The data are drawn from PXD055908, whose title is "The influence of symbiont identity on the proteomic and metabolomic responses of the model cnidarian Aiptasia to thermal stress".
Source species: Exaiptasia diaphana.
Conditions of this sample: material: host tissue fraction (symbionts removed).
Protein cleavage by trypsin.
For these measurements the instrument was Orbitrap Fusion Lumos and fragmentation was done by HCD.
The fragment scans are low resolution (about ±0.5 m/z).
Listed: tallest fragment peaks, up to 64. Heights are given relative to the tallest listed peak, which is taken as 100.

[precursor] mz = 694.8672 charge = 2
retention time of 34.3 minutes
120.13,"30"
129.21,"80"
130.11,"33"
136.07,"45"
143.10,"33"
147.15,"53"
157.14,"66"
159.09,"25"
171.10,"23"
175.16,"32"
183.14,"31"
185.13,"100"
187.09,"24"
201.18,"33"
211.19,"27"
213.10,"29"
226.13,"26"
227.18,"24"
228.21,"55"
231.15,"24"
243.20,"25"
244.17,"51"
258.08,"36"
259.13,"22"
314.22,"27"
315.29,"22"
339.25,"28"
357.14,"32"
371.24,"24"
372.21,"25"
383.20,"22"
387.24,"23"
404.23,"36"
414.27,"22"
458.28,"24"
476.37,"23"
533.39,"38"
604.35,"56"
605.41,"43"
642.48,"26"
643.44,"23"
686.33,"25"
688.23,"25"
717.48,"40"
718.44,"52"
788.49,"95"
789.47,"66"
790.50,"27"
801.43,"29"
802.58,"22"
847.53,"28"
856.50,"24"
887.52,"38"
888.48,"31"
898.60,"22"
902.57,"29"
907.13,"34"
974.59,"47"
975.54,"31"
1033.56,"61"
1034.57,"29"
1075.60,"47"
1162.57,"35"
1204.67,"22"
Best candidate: LAETSVALAEAE(cam)K, probability 70%
Annotated peaks: 147.15 -> y1+, 404.23 -> y3+, 533.39 -> y4+, 604.35 -> y5+, 717.48 -> y6+, 788.49 -> y7+, 887.52 -> y8+, 974.59 -> y9+, 1075.60 -> y10+, 1204.67 -> y11+, 185.13 -> b2+, 314.22 -> b3+, 856.50 -> b9+, 129.21 -> y1-H2O+, 157.14 -> a2+, 387.24 -> a4+ or y3-NH3+, 975.54 -> y9+ isotope